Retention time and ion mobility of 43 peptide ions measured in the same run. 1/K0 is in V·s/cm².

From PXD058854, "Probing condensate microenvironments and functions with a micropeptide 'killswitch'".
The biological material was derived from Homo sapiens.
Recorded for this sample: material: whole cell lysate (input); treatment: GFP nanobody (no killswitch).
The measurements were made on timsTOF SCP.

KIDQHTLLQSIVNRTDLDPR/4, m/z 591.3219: 41.4 min, 1/K0 0.888
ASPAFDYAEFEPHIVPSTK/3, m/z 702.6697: 43.8 min, 1/K0 0.976
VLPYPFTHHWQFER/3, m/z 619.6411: 40.3 min, 1/K0 0.867
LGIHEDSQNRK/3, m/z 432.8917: 11.3 min, 1/K0 0.736
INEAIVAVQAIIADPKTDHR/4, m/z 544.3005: 45.2 min, 1/K0 0.815
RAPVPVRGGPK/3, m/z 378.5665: 11.6 min, 1/K0 0.722
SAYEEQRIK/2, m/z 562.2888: 12.2 min, 1/K0 0.908
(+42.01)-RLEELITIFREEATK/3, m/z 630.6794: 40.0 min, 1/K0 0.918
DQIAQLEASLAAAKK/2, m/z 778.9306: 39.7 min, 1/K0 1.098
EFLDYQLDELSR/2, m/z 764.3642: 43.8 min, 1/K0 1.032
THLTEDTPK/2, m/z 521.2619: 11.7 min, 1/K0 0.877
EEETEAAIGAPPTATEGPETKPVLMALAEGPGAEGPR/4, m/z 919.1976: 46.6 min, 1/K0 1.151
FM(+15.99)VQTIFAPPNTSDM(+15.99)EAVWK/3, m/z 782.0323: 49.7 min, 1/K0 0.916
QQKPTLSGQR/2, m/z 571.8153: 11.2 min, 1/K0 0.900
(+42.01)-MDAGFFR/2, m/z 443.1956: 44.5 min, 1/K0 0.793
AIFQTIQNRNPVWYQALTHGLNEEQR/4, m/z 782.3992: 47.5 min, 1/K0 0.984
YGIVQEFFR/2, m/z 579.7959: 46.6 min, 1/K0 0.882
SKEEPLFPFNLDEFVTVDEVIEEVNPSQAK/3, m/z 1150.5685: 63.3 min, 1/K0 1.127
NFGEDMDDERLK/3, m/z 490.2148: 24.1 min, 1/K0 0.782
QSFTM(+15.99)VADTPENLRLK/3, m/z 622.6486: 34.1 min, 1/K0 0.915
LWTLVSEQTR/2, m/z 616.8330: 37.1 min, 1/K0 0.936
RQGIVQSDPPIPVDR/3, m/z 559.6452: 28.1 min, 1/K0 0.779
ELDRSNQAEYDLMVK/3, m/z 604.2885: 29.5 min, 1/K0 0.822
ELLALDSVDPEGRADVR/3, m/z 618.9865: 38.5 min, 1/K0 0.866
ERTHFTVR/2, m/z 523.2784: 12.2 min, 1/K0 0.874
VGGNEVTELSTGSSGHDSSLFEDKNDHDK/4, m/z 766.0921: 27.6 min, 1/K0 0.993
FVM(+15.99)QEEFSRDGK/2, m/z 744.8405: 27.1 min, 1/K0 1.027
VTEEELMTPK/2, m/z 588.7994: 37.0 min, 1/K0 0.915
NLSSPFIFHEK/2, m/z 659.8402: 35.6 min, 1/K0 0.990
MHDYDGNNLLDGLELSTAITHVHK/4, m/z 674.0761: 45.9 min, 1/K0 0.907
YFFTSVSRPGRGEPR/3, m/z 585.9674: 25.6 min, 1/K0 0.905
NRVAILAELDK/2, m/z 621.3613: 34.2 min, 1/K0 0.918
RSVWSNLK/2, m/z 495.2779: 21.3 min, 1/K0 0.846
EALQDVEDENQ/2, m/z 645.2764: 20.6 min, 1/K0 0.934
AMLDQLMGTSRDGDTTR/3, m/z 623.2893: 34.7 min, 1/K0 0.862
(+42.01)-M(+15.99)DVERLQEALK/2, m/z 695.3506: 36.9 min, 1/K0 1.031
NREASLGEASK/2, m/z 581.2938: 11.2 min, 1/K0 0.890
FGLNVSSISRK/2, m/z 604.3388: 29.8 min, 1/K0 0.957
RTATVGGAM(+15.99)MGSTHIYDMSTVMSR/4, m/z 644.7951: 38.2 min, 1/K0 0.933
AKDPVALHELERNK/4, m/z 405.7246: 18.2 min, 1/K0 0.701
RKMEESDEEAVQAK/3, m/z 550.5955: 11.4 min, 1/K0 0.855
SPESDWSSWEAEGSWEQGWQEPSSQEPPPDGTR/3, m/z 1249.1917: 46.0 min, 1/K0 1.102
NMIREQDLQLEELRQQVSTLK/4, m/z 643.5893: 41.8 min, 1/K0 0.848